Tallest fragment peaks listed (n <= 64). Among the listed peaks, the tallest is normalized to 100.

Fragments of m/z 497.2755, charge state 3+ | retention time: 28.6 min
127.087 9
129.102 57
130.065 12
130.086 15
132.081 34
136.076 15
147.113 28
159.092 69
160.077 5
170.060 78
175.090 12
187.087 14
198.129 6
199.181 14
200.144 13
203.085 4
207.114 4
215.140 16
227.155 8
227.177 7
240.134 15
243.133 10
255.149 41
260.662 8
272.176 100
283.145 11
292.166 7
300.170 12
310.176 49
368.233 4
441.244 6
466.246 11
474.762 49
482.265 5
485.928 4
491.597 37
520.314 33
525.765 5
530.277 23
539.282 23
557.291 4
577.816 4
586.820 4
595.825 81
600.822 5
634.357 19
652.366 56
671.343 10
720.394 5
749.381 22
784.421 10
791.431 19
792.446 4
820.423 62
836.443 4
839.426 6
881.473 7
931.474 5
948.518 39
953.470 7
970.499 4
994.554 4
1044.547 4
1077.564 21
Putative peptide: WILEKADNPIYK
Chance of being right: 99%
Molecular formula: C71H108N16O19
Error: +4.7 ppm
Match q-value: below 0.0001
Source protein: Zinc-dependent metalloprotease (Celly_1656, F0RAS4)
Residues: 536-547
Species: Cellulophaga lytica
Residues whose order the peaks leave open: P9-I10
Interpreted peaks: 129.102 y1-H2O, 130.086 y1-NH3, 136.076 immonium Y, 147.113 y1, 159.092 immonium W, 199.181 internal-IL-CO, 215.140 internal-LE-CO, 227.177 internal-IL, 243.133 internal-LE, 260.662 y4²⁺, 272.176 a2, 292.166 y2-H2O, 300.170 b2, 310.176 y2, 466.246 y8-NH3²⁺, 474.762 y8²⁺, 491.597 p-NH3³⁺, 520.314 y4, 525.765 b9-NH3²⁺, 530.277 y9-H2O²⁺, 539.282 y9²⁺, 586.820 y10-H2O²⁺, 595.825 y10²⁺, 634.357 y5, 652.366 y11²⁺, 749.381 y6, 820.423 y7, 839.426 b7-NH3, 948.518 y8, 953.470 b8-NH3, 970.499 b8, 1077.564 y9

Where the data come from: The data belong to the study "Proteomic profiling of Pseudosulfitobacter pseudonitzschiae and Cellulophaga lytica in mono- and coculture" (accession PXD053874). Species listed for the study: Cellulophaga lytica and Pseudosulfitobacter pseudonitzschiae. Conditions of this sample: material: cells from agar colonies; medium: RMAR agar (1.2% agar). Proteins were digested with trypsin. Tandem mass spectra were obtained on Orbitrap Exploris 480 by means of HCD fragmentation.